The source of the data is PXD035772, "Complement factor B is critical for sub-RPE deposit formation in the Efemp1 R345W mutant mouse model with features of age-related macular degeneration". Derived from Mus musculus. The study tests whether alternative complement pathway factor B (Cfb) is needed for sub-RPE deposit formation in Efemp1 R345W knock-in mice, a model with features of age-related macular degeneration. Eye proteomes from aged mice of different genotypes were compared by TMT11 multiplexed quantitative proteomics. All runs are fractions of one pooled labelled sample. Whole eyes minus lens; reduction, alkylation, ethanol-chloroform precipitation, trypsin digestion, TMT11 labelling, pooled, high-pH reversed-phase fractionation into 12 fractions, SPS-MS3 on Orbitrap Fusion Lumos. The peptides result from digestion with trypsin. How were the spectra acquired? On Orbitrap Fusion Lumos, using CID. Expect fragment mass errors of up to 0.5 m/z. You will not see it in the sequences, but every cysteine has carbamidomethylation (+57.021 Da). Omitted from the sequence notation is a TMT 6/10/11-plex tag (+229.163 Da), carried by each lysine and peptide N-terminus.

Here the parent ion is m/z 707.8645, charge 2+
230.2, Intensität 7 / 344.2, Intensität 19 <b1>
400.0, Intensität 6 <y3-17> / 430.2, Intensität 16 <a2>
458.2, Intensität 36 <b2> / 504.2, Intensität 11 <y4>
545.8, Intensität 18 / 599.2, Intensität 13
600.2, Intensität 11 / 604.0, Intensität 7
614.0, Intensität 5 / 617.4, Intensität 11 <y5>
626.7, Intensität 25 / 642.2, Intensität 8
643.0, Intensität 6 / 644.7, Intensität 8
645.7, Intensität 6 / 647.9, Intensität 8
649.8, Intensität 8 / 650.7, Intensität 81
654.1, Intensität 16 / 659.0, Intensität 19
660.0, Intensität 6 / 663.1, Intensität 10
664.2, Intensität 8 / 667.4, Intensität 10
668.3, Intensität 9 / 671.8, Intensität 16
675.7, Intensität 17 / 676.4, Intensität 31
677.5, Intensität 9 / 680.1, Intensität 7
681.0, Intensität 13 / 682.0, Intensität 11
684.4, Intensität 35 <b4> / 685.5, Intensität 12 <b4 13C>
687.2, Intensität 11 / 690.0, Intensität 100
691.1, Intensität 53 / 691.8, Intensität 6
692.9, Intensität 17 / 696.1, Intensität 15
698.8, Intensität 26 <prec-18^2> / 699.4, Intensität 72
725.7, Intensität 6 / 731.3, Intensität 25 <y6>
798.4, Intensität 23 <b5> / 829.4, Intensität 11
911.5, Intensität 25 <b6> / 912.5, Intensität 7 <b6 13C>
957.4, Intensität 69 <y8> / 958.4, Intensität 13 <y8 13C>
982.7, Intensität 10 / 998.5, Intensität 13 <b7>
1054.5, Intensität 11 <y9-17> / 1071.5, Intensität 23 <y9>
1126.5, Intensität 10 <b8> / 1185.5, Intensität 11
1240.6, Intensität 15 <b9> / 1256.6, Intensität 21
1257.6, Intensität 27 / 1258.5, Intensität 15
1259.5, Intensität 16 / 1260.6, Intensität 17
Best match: NNPENLSQNR, 0.99
Theoretical neutral mass: 1413.7163 Da
Explained intensity: 34%
Cleavages seen: 8 of 9
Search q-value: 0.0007
Protein match: Coiled-coil domain-containing protein 66 (Ccdc66, Q6NS45)
Residues: 735-744
Stretches of unproven order: P3-E4